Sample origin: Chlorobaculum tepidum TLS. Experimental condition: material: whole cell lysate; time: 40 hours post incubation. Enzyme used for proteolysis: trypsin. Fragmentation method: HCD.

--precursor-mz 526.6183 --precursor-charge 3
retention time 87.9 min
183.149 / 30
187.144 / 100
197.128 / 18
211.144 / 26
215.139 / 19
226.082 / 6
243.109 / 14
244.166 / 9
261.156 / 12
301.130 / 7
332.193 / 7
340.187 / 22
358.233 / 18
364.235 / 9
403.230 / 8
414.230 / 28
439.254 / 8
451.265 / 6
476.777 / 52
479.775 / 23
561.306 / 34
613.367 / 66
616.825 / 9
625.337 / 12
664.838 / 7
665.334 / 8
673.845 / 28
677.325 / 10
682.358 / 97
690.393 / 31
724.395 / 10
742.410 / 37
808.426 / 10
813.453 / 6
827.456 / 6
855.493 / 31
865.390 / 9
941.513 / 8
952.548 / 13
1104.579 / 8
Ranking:
  TINQYGADITIGRR	fairly high
Modifications: none; Molecular formula: C67H112N22O22; Monoisotopic mass: 1576.8322 Da; Explained intensity: 47%; Cleavages seen: 6 of 13; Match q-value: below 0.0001; Stretches of unproven order: T1-I2, A7-D8, I9-R14
Marked peaks: 187.14 -> a2, 682.36 -> y12++, 561.31 -> y10++, 673.85 -> y12-NH3++, 479.78 -> y9++, 215.14 -> b2, 197.13 -> b2-H2O, 358.23 -> y6++, 243.11 -> internal-NQ, 625.34 -> y11++, 677.33 -> b6, 616.83 -> y11-NH3++, 941.51 -> y9-NH3, 1104.58 -> y10-NH3, 451.27 -> y8++, 813.45 -> y7-NH3